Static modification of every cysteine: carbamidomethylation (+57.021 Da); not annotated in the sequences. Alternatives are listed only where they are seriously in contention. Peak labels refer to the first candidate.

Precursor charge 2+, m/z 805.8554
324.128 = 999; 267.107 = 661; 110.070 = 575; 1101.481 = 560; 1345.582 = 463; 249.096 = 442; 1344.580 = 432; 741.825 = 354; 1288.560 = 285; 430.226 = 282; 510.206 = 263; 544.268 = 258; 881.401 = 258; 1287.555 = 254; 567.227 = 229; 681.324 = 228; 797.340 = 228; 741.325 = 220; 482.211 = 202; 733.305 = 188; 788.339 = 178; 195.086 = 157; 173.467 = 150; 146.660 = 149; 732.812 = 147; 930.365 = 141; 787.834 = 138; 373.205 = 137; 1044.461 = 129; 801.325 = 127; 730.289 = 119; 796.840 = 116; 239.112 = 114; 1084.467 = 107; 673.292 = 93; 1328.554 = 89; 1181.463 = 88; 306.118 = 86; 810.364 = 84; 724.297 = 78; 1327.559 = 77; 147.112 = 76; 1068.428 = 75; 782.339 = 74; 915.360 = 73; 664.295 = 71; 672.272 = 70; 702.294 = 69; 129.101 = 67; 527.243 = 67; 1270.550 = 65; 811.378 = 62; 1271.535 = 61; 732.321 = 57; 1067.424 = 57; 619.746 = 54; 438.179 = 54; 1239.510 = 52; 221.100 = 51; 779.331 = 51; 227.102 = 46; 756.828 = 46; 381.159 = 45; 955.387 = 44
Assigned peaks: 147.112 is y1 +K; 373.205 is y3 +PE; 430.226 is y4 +G; 544.268 is y5 +N; 681.324 is y6 +H; 810.364 is y7 +E; 881.401 is y8 +A; 1044.461 is y9 +Y; 1101.481 is y10 +G; 1287.555 is y11 +W; 1344.580 is y12 +G; 741.325 is y13^2 +H; 267.107 is b2 +(ac)-SH; 324.128 is b3 +G; 510.206 is b4 +W; 567.227 is b5 +G; 730.289 is b6 +Y; 801.325 is b7 +A; 930.365 is b8 +E; 1067.424 is b9 +H; 1181.463 is b10 +N; 619.746 is b11^2 +G; 129.101 is y1-H2O; 527.243 is y5-NH3; 664.295 is y6-NH3; 1084.467 is y10-NH3; 1270.550 is y11-NH3; 1327.559 is y12-NH3; 732.321 is y13-H2O^2; 732.812 is y13-NH3^2; 249.096 is b2-H2O; 306.118 is b3-H2O; 239.112 is a2; 482.211 is a4; 702.294 is a6; 796.840 is precursor-H2O^2; 797.340 is precursor-NH3^2; 195.086 is internal-HG; 227.102 is internal-PE; 110.070 is immonium H; 741.825 is y13^2 isotope; 1068.428 is b9 isotope; 1288.560 is y11 isotope; 1328.554 is y12-NH3 isotope; 1345.582 is y12 isotope
Leading candidate: (ac)-SHGWGYAEHNGPEK
Match confidence: 99%
Competing matches: none
Theoretical neutral mass: 1609.6910 Da
Error: +3.3 ppm
Backbone bonds with an ion: 12 of 13
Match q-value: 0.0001
Order not shown by the fragments: P12-E13

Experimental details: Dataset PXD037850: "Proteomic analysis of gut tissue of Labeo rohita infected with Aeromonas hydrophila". The sample is from Labeo rohita. The proteins had been digested by trypsin. Setup: Orbitrap Fusion, HCD.